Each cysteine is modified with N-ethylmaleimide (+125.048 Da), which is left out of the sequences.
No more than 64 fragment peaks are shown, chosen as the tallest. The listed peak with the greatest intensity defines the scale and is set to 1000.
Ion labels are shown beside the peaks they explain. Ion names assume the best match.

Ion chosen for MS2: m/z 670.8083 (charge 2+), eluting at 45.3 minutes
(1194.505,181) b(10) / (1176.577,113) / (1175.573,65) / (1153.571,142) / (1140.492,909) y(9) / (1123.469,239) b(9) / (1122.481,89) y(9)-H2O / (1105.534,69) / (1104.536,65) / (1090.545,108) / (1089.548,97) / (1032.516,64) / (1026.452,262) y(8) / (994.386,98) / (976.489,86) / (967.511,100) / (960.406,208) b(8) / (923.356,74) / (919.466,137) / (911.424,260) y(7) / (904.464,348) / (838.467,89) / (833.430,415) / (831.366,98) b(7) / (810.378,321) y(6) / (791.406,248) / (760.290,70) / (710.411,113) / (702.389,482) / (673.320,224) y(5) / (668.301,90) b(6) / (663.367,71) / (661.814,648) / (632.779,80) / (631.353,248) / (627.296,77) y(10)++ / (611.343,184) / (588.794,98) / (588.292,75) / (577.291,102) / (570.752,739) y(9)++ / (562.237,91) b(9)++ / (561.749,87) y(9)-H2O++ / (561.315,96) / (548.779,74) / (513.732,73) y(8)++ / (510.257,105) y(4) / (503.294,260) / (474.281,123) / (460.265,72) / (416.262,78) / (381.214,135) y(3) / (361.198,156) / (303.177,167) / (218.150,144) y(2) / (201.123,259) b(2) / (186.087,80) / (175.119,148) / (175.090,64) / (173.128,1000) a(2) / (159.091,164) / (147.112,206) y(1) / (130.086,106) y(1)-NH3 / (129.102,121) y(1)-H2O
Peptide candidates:
- SINDTHYEYAK (99%)
Elemental formula: C59H85N15O21
Calculated mass: 1339.6044 Da
Bonds covered: 10 of 10
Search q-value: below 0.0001
Cleavage: one end was not made by the enzyme

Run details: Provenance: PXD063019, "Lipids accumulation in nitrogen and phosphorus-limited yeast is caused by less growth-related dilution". Organisms in this study: Yarrowia lipolytica and Rhodotorula toruloides. Conditions of this sample: strain: IFO0880; material: cells; method: label-free data-dependent acquisition, Orbitrap Fusion Lumos. The digest was prepared with trypsin. Frag. method: HCD.